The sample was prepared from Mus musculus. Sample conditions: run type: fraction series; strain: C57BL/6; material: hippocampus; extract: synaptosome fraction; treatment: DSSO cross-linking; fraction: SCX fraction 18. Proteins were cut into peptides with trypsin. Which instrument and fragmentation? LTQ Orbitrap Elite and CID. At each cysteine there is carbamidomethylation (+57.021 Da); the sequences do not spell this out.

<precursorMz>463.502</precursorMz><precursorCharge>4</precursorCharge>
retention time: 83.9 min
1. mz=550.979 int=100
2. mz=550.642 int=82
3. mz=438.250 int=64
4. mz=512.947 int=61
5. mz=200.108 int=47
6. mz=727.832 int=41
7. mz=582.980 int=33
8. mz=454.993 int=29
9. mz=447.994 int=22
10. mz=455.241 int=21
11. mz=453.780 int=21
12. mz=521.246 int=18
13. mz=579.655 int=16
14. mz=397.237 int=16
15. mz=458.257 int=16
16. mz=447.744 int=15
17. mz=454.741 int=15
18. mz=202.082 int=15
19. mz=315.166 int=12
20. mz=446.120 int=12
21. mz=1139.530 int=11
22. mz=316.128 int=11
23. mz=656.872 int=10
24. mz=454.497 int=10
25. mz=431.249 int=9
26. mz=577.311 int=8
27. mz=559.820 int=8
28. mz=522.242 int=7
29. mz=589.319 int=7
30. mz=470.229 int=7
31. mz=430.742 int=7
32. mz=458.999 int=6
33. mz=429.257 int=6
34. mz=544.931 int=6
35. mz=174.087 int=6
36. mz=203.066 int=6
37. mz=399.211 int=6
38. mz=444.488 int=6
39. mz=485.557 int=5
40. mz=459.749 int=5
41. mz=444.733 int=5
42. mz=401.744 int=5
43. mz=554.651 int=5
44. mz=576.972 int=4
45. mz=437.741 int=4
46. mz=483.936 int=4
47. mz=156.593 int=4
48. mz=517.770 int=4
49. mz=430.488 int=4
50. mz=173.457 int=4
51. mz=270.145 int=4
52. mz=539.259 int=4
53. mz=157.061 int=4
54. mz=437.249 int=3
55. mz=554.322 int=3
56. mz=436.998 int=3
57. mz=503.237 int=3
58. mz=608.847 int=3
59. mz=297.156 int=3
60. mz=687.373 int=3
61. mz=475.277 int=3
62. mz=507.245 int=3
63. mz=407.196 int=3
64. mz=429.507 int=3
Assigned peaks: y7++ (397.237), y8++ (453.780), y10++ (559.820), y12++ (656.872), y12+++ (438.250), y13+++ (483.936), y14+++ (512.947), y15+++ (550.642), y16+++ (579.655), b2 (202.082), b3 (315.166), b5 (539.259), b3-H2O (297.156), b5-H2O (521.246), b8-NH3++ (407.196), a2 (174.087), prec-H2O++++ (458.999), y15+++ isotope (550.979)
First choice: NSLSHPPPDLPGTHLIR, high
Modified residues: none
Monoisotopic mass: 1849.9799 Da
Explained intensity: 50%
Bonds covered: 8 of 16
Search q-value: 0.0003
Organism: Mus musculus
Observed mass: 1849.979 Da
Order not fixed by the main ion series: P8-D9, P11-R17